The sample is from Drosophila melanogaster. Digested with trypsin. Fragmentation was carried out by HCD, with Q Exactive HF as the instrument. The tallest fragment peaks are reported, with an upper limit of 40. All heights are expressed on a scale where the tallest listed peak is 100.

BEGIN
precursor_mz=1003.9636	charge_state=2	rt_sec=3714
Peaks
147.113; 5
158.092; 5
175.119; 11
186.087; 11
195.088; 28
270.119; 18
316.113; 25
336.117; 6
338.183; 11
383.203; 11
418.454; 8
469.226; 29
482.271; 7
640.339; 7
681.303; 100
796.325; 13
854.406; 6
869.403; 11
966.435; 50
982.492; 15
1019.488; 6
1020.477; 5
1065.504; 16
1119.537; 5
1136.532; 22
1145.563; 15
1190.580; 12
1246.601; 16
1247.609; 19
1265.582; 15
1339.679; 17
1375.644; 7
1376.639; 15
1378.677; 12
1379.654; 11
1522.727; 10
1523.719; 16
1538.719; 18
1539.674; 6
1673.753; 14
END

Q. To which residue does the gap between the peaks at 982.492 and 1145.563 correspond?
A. Peak-to-peak difference 163.071; matches tyrosine (Y), residue mass 163.063.

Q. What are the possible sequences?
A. AEDMSNLTYLNDASVLHN 99%

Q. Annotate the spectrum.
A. {"y(2)": 270.119, "b(3)": 316.113, "y(3)": 383.203, "y(4)": 482.271, "y(6)": 640.339, "y(8)": 869.403, "y(9)": 982.492, "y(10)": 1145.563, "y(11)": 1246.601, "y(11) M+1": 1247.609}

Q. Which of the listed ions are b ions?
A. b3.